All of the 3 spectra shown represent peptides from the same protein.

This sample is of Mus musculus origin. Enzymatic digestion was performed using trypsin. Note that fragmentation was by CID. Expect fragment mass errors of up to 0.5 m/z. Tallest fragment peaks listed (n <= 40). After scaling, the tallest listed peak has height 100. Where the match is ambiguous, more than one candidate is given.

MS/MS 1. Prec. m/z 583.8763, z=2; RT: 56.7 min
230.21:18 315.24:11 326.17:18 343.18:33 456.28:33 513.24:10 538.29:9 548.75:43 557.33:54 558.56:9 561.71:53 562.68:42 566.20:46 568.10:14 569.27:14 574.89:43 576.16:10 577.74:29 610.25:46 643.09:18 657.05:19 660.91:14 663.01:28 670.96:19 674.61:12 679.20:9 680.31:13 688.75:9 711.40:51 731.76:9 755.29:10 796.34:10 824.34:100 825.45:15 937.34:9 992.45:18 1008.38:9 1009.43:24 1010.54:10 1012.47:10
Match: (tmt)-LLTPGLPAR (prob. 99%)
Interpreted peaks: {"513.24": "y5", "610.25": "y6", "711.40": "y7", "824.34": "y8", "557.33": "b3", "992.45": "b8", "326.17": "y3-NH3", "315.24": "a1", "343.18": "y3 or b1", "456.28": "y4 or b2", "574.89": "precursor-H2O 2+", "825.45": "y8 iso1"}

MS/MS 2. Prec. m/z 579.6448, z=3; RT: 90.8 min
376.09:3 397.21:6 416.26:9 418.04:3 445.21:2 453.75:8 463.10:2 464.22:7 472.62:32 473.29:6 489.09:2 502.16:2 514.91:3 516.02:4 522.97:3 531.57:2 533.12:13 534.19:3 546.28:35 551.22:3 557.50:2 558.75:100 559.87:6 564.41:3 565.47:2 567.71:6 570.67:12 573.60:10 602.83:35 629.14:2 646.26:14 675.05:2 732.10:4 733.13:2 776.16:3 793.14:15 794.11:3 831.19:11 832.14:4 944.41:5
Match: (tmt)-MNSLGVLFLDENR (prob. 99%)
Interpreted peaks: {"418.04": "y3", "533.12": "y4", "646.26": "y5", "793.14": "y6", "397.21": "y6 2+", "453.75": "y7 2+", "732.10": "b5", "831.19": "b6", "416.26": "b6 2+", "944.41": "b7", "472.62": "b7 2+", "546.28": "b8 2+", "602.83": "b9 2+", "516.02": "y4-NH3", "629.14": "y5-NH3", "573.60": "precursor-H2O 3+", "733.13": "b5 iso1", "794.11": "y6 iso1", "832.14": "b6 iso1"}

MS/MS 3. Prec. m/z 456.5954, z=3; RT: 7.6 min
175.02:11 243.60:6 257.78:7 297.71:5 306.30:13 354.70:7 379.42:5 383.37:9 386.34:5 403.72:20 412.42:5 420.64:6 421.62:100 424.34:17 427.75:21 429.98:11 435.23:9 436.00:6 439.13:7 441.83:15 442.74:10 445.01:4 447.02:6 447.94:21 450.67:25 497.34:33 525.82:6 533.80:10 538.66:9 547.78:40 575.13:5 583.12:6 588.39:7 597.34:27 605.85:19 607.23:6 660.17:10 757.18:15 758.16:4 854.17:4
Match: (tmt)-RGAPPGGGNTVR (prob. 99%)
Interpreted peaks: {"175.02": "y1", "660.17": "y7", "757.18": "y8", "379.42": "y8 2+", "854.17": "y9", "427.75": "y9 2+", "257.78": "b3 2+", "306.30": "b4 2+", "354.70": "b5 2+", "383.37": "b6 2+", "497.34": "b9 2+", "547.78": "b10 2+", "597.34": "b11 2+", "538.66": "b10-H2O 2+", "588.39": "b11-H2O 2+", "450.67": "precursor-H2O 3+", "758.16": "y8 iso1"}

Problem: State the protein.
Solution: Growth/differentiation factor 10 (Gdf10, P97737).

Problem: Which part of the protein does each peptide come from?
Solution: RGAPPGGGNTVR (85-96), LLTPGLPAR (157-165), MNSLGVLFLDENR (446-458).

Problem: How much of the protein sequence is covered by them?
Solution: 7% of the sequence (34 out of 476 residues).